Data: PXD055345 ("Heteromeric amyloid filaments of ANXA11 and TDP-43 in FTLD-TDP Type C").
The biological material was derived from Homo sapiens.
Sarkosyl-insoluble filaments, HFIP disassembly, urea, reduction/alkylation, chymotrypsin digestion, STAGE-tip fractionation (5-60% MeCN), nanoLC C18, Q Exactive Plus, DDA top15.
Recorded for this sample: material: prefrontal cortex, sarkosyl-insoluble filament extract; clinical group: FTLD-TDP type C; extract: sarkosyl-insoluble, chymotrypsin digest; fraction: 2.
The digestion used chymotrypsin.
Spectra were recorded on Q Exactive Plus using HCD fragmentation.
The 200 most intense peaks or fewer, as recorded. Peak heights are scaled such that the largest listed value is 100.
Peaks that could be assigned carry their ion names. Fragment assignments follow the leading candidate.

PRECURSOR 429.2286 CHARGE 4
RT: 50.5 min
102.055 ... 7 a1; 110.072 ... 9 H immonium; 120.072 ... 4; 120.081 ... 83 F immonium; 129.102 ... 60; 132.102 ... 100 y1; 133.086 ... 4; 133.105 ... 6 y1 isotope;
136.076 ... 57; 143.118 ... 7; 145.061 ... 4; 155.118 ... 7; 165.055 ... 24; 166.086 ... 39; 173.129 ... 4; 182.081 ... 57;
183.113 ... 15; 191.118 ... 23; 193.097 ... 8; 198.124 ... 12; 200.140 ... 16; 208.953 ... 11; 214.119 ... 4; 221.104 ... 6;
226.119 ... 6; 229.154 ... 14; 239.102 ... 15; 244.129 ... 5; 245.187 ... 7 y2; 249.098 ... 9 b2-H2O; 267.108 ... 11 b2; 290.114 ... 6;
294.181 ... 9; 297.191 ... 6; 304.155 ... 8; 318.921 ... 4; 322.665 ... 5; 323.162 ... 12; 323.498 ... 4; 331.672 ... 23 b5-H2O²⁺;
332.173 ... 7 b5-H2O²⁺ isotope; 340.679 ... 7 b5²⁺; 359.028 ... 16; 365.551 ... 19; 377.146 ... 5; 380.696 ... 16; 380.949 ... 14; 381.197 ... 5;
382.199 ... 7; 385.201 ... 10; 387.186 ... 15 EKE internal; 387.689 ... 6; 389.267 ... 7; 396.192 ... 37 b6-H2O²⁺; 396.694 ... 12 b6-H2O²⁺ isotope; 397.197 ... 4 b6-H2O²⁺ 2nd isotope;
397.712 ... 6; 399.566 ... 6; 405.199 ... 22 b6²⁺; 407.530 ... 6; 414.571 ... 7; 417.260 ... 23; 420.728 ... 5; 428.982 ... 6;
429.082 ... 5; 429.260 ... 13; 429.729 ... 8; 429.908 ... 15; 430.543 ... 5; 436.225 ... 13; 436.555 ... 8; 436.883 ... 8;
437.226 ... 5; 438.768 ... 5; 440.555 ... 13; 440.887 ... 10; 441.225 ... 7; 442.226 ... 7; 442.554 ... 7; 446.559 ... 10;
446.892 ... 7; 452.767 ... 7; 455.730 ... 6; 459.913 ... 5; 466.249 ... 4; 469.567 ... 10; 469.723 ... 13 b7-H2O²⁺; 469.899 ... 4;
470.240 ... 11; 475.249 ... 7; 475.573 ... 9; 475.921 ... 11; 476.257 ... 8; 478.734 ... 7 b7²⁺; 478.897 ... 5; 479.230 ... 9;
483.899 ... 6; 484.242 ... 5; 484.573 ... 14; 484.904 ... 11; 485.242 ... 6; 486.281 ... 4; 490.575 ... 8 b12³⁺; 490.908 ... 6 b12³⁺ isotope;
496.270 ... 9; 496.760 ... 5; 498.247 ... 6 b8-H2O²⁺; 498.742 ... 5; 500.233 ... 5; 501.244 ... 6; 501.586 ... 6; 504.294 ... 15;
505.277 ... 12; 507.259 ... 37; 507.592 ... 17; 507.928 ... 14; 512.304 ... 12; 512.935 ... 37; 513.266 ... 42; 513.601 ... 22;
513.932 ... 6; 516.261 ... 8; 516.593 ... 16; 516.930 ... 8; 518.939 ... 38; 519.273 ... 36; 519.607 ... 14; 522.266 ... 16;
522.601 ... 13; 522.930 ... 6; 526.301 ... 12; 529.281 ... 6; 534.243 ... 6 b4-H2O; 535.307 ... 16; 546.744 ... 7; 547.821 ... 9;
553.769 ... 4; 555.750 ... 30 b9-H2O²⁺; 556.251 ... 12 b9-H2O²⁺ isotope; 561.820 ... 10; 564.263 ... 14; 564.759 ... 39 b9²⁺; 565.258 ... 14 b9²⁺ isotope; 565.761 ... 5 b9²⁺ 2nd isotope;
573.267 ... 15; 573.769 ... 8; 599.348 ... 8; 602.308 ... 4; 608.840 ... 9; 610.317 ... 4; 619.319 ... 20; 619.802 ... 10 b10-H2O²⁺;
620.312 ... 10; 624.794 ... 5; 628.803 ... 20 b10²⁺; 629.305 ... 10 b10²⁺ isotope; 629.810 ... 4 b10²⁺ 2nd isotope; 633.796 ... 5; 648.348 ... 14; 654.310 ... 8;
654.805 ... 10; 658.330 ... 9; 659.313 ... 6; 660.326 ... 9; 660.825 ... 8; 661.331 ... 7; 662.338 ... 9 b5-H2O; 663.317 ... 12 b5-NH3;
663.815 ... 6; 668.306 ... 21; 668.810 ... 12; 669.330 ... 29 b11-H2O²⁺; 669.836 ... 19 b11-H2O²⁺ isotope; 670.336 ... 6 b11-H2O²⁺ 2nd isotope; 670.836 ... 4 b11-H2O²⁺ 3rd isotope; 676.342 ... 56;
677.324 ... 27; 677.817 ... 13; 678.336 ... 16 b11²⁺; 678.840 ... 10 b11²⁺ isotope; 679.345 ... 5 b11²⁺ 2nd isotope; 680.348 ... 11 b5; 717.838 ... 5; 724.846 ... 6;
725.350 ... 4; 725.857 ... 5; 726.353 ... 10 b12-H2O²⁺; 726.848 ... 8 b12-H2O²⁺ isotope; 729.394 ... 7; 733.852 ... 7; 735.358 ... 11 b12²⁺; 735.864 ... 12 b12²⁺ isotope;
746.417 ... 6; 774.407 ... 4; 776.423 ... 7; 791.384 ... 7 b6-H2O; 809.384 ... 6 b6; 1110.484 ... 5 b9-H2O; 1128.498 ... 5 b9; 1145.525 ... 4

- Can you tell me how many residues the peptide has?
  Its length is 14 residues.

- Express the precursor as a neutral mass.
  First m/z − 1.00728, then × 4: 1712.885 Da.

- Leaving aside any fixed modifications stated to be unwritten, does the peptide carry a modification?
  No, nothing to report.

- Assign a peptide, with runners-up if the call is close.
  EHREKEFGDKVNLL - firm

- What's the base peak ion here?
  The peak at m/z 132.102 is y1: the last residue (L), charge 1+.